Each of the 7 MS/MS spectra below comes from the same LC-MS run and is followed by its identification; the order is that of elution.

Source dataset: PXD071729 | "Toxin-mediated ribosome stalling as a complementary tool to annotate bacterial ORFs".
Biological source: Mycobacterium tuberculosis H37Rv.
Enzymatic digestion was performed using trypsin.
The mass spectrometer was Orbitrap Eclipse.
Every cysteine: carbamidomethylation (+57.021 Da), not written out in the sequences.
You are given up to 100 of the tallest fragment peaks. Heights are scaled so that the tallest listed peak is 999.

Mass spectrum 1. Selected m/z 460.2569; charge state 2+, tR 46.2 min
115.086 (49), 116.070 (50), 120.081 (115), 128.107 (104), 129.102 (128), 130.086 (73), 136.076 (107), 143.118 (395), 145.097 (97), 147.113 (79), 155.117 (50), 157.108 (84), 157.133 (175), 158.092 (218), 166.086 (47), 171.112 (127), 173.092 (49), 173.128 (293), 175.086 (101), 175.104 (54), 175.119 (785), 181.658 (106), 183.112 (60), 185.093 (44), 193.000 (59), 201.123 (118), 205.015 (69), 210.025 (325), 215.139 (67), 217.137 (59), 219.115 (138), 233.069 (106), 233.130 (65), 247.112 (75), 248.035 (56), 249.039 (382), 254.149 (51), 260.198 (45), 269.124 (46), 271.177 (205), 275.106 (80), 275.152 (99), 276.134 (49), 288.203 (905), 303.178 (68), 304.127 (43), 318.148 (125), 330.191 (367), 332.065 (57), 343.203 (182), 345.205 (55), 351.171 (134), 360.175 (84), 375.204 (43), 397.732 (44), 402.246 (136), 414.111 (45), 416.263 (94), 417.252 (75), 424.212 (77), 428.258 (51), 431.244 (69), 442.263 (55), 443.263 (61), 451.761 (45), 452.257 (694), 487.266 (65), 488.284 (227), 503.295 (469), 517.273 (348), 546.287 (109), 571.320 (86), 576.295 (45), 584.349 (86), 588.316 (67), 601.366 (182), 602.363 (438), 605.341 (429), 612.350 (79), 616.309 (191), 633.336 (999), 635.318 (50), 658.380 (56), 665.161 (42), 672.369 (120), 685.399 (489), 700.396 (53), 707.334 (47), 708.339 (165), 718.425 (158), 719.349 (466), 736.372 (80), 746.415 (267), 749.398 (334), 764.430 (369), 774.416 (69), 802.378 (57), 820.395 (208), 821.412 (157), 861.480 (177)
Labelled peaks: 175.119 is y1; 303.178 is y2; 416.263 is y3; 503.295 is y4; 602.363 is y5; 749.398 is y6; 375.204 is y6^2; 171.112 is b2; 318.148 is b3; 157.108 is y1-H2O; 158.092 is y1-NH3; 584.349 is y5-H2O; 685.399 is y6-CH4SO; 343.203 is y6-CH4SO^2; 254.149 is b3-CH4SO; 143.118 is a2; 428.258 is p-CH4SO^2
Peptide call: AVM(+15.99)VSLQR - almost certain, 99%
Elemental formula: C38H70N12O12S | Matched intensity: 25% | Species: Mycobacterium tuberculosis | Residues the ladder does not order: A1-V2
Another precursor seems to contribute: RYLAELR (2+), giving 288.203 is y2; 488.284 is y4; 601.366 is y5; 633.336 is b5; 764.430 is y6

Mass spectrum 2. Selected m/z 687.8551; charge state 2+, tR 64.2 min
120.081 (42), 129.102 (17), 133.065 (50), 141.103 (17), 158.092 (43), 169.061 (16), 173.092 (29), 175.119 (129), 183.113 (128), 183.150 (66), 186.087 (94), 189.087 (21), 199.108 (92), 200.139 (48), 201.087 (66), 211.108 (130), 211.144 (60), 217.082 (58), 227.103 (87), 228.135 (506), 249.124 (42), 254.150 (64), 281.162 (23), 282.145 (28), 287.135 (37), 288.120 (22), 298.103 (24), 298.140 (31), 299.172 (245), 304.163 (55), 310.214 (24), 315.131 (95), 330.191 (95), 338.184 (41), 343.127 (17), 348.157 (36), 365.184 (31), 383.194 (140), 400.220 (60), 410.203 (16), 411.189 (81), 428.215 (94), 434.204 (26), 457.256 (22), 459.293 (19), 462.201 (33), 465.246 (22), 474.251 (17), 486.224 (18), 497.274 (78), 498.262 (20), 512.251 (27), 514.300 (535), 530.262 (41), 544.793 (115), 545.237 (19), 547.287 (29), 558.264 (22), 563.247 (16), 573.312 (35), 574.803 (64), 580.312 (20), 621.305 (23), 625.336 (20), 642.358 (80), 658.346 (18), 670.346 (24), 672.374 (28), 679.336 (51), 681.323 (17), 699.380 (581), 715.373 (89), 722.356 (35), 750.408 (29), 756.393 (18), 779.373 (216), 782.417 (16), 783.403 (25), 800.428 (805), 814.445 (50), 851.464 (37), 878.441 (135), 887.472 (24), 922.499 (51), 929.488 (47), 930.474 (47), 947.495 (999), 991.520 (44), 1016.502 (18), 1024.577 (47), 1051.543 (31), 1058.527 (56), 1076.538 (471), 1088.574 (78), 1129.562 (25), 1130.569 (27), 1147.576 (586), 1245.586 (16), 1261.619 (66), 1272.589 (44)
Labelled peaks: 175.119 is y1; 304.163 is y2; 514.300 is y4; 642.358 is y5; 699.380 is y6; 800.428 is y7; 947.495 is y8; 474.251 is y8^2; 1076.538 is y9; 1147.576 is y10; 1261.619 is y11; 228.135 is b2; 299.172 is b3; 428.215 is b4; 158.092 is y1-NH3; 287.135 is y2-NH3; 400.220 is y3-NH3; 497.274 is y4-NH3; 625.336 is y5-NH3; 782.417 is y7-H2O; 783.403 is y7-NH3; 929.488 is y8-H2O; 930.474 is y8-NH3; 465.246 is y8-H2O^2; 1058.527 is y9-H2O; 530.262 is y9-NH3^2; 1129.562 is y10-H2O; 211.108 is b2-NH3; 281.162 is b3-H2O; 282.145 is b3-NH3; 410.203 is b4-H2O; 411.189 is b4-NH3; 200.139 is a2; 679.336 is p-NH3^2; 173.092 is int AE-CO; 183.150 is int PI-CO; 186.087 is int NA; 201.087 is int AE; 211.144 is int PI; 249.124 is int FT; 315.131 is int NAE; 348.157 is int AEF; 434.204 is int FTGQ; 462.201 is int NAEF; 120.081 is imm. F; 1130.569 is y10-H2O 13C
Peptide call: LNAEFTGQPIER - almost certain, 99%
Elemental formula: C60H95N17O20 | Matched intensity: 73% | Species: Mycobacterium tuberculosis | Residues the ladder does not order: P9-I10

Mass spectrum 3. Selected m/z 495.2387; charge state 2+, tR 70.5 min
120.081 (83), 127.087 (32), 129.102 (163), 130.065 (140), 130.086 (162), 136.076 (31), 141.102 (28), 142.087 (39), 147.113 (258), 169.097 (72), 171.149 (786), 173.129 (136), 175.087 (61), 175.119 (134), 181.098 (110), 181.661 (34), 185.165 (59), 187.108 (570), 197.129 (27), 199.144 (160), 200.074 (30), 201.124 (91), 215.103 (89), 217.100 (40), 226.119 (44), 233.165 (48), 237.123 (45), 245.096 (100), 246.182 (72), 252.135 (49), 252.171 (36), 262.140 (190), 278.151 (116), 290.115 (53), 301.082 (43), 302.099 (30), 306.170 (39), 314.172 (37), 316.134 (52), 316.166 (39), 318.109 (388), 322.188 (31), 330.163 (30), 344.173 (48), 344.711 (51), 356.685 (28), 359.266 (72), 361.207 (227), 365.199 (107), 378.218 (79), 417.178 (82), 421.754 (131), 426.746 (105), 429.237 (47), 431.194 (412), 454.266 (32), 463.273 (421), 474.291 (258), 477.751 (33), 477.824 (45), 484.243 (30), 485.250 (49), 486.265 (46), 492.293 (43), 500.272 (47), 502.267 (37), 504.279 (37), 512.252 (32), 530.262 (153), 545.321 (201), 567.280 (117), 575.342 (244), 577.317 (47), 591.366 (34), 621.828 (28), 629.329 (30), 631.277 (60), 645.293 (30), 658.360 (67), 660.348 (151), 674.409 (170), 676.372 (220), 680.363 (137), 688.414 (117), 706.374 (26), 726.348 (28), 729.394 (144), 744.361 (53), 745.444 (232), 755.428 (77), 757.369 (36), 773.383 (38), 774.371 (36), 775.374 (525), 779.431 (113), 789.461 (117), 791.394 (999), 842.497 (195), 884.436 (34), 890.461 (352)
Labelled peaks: 175.119 is y1; 545.321 is y4; 660.348 is y5; 775.374 is y6; 215.103 is b2; 344.173 is y2-NH3; 757.369 is y6-H2O; 187.108 is a2
Peptide call: DVDDALWR - almost certain, 99%
Elemental formula: C43H64N12O15 | Matched intensity: 15% | Species: Mycobacterium tuberculosis | Residues the ladder does not order: D1-V2, A5-W7
Another precursor seems to contribute: M(+15.99)PAVTDLVK (2+), giving 147.113 is y1; 245.096 is b2; 246.182 is y2; 316.134 is b3; 359.266 is y3; 474.291 is y4; 575.342 is y5; 631.277 is b6; 674.409 is y6; 744.361 is b7; 745.444 is y7; 842.497 is y8

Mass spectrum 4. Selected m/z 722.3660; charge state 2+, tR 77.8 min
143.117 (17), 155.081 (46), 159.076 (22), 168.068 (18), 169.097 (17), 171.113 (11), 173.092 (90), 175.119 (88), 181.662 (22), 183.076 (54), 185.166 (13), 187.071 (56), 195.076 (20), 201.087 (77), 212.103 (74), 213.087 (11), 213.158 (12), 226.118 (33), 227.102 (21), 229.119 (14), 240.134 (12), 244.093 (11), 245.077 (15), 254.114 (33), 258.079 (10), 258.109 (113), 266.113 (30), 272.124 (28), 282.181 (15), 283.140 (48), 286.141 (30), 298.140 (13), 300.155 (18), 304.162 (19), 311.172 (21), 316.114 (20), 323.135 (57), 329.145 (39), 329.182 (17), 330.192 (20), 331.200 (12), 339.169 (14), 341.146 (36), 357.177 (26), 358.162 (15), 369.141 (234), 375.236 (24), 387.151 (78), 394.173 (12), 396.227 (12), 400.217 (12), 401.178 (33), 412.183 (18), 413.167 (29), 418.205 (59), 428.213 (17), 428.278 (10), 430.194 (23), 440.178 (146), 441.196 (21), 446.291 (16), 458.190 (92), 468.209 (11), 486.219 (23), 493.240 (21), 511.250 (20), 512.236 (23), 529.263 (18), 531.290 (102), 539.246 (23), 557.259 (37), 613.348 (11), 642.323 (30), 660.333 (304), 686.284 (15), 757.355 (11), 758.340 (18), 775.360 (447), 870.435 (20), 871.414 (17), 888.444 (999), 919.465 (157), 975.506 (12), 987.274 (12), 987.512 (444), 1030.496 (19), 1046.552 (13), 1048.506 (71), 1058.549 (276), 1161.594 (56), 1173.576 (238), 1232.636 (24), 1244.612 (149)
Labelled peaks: 175.119 is y1; 375.236 is y3; 919.465 is y8; 1048.506 is y9; 1161.594 is y10; 1232.636 is y11; 212.103 is b2; 283.140 is b3; 396.227 is b4; 1030.496 is y9-H2O; 195.076 is b2-NH3; 266.113 is b3-NH3
Peptide call: NPAIEPANFDSIR - highly likely, 90%
Elemental formula: C63H98N18O21 | Matched intensity: 11% | Species: Mycobacterium tuberculosis | Residues the ladder does not order: N1-P2, P6-D10, S11-I12
Another precursor seems to contribute: EAADAVLDEINER (2+), giving 201.087 is b2; 272.124 is b3; 304.162 is y2; 387.151 is b4; 418.205 is y3; 458.190 is b5; 531.290 is y4; 557.259 is b6; 660.333 is y5; 775.360 is y6; 888.444 is y7; 987.512 is y8; 1058.549 is y9; 1173.576 is y10; 1244.612 is y11

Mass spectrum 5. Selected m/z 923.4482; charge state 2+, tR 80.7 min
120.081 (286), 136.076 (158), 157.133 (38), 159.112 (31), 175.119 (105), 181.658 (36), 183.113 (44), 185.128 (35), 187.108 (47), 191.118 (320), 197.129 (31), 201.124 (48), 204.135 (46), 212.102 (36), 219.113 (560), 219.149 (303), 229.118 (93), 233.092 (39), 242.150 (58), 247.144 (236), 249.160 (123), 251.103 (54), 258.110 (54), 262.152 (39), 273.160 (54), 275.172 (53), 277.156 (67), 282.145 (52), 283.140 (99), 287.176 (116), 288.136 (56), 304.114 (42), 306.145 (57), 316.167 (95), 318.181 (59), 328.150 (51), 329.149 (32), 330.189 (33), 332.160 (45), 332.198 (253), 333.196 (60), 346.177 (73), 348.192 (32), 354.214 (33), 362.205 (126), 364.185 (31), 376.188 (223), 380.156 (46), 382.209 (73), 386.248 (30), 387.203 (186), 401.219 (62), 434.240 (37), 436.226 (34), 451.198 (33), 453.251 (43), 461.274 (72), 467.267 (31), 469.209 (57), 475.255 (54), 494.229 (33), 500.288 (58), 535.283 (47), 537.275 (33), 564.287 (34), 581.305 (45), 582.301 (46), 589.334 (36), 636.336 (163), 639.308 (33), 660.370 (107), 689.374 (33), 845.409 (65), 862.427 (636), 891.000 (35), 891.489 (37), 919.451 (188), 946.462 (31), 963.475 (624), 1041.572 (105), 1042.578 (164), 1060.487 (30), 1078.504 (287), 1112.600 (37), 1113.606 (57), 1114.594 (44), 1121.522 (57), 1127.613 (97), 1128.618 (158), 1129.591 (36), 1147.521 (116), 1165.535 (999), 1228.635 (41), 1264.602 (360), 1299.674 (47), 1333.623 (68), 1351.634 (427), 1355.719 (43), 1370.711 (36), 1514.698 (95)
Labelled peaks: 175.119 is y1; 262.152 is y2; 434.240 is y4; 535.283 is y5; 636.336 is y6; 862.427 is y8; 963.475 is y9; 1078.504 is y10; 1165.535 is y11; 1264.602 is y12; 1351.634 is y13; 1514.698 is y14; 219.113 is b2; 332.198 is b3; 1060.487 is y10-H2O; 1147.521 is y11-H2O; 1333.623 is y13-H2O; 564.287 is b5-H2O; 191.118 is a2; 157.133 is int AL-CO; 159.112 is int SV-CO; 185.128 is int AL; 187.108 is int SV; 233.092 is int YS-H2O; 249.160 is int LY-CO; 251.103 is int YS; 277.156 is int LY; 304.114 is int SDT; 328.150 is int TPE; 346.177 is int LYS-H2O; 348.192 is int ALY; 364.185 is int LYS; 120.081 is imm. F; 136.076 is imm. Y
Peptide call: FALYSVSDTPETTTASR - almost certain, 99%
Elemental formula: C80H124N20O30 | Matched intensity: 58% | Species: Mycobacterium tuberculosis | Residues the ladder does not order: F1-A2, P10-E11, T14-A15
Another precursor seems to contribute: FVEVAADAPNAVAQVSAGK (2+), giving 204.135 is y2; 247.144 is b2; 275.172 is y3; 362.205 is y4; 376.188 is b3; 461.274 is y5; 475.255 is b4; 589.334 is y6; 660.370 is y7; 1041.572 is y11; 1112.600 is y12

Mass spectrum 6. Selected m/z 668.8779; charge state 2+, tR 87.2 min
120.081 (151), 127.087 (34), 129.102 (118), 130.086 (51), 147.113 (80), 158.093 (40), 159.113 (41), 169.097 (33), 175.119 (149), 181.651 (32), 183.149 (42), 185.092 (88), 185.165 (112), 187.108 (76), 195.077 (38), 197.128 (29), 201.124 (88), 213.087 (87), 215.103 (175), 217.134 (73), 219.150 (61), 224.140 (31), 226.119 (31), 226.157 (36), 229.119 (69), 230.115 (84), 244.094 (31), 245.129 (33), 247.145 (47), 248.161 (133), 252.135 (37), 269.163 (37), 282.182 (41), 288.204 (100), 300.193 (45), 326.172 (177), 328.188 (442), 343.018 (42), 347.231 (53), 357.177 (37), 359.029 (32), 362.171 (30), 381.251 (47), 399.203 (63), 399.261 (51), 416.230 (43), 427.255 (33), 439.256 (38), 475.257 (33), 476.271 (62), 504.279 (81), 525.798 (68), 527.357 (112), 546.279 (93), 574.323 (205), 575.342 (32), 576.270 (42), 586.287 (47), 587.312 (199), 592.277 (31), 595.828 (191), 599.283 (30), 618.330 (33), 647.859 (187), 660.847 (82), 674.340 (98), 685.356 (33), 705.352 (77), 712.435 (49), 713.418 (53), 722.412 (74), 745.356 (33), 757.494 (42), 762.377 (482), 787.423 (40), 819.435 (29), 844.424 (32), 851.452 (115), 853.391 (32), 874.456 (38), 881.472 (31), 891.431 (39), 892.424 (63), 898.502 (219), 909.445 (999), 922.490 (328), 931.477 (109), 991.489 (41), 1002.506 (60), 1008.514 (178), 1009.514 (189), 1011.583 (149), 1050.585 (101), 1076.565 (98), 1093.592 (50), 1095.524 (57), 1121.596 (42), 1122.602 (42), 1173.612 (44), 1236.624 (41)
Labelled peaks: 147.113 is y1; 527.357 is y5; 713.418 is y7; 898.502 is y9; 1011.583 is y10; 213.087 is b2; 326.172 is b3; 439.256 is b4; 129.102 is y1-H2O; 130.086 is y1-NH3; 881.472 is y9-NH3; 195.077 is b2-H2O; 1173.612 is b12-NH3; 185.092 is a2
Peptide call: DPILGQADGPLIK - highly likely, 90%
Elemental formula: C60H101N15O19 | Matched intensity: 14% | Species: Mycobacterium tuberculosis | Residues the ladder does not order: D1-P2, G5-Q6, A7-D8, G9-I12
Another precursor seems to contribute: VDLVFGSNSELR (2+), giving 175.119 is y1; 215.103 is b2; 288.204 is y2; 328.188 is b3; 427.255 is b4; 504.279 is y4; 574.323 is b5; 705.352 is y6; 762.377 is y7; 909.445 is y8; 1008.514 is y9; 1121.596 is y10; 1236.624 is y11

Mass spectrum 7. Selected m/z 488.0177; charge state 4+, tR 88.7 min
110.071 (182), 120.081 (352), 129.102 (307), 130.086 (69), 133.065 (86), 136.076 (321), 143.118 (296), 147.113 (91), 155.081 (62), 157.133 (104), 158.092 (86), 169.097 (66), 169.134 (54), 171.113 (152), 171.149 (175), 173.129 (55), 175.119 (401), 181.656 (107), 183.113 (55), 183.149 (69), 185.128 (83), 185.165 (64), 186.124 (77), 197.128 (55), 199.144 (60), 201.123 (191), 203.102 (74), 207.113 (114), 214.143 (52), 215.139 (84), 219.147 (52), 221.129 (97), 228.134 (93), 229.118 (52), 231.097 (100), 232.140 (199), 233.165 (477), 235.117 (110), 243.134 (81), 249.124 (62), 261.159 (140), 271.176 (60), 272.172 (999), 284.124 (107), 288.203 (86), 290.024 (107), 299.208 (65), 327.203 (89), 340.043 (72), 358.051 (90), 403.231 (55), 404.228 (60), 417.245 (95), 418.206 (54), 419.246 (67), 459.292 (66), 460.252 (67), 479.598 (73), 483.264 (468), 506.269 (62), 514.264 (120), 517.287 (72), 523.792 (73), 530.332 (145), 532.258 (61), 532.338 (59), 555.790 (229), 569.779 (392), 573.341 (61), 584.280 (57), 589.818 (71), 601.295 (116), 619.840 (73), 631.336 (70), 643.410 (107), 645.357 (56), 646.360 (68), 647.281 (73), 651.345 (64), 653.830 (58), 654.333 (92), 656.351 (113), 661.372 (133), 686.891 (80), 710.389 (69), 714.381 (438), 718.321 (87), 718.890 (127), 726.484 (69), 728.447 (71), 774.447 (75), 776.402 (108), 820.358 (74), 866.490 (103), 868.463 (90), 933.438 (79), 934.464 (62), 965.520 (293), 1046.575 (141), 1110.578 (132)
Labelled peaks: 147.113 is y1; 459.292 is y4; 530.332 is y5; 643.410 is y6; 569.779 is b11^2; 653.830 is b13^2; 129.102 is y1-H2O; 130.086 is y1-NH3; 483.264 is b5-H2O; 418.206 is b8-NH3^2; 110.071 is imm. H; 654.333 is b13^2 13C
Peptide call: KSVADDVHTGQPALALAQK - highly likely, 90%
Elemental formula: C84H141N25O28 | Matched intensity: 16% | Species: Mycobacterium tuberculosis | Residues the ladder does not order: K1-Q11, P12-A13, L16-Q18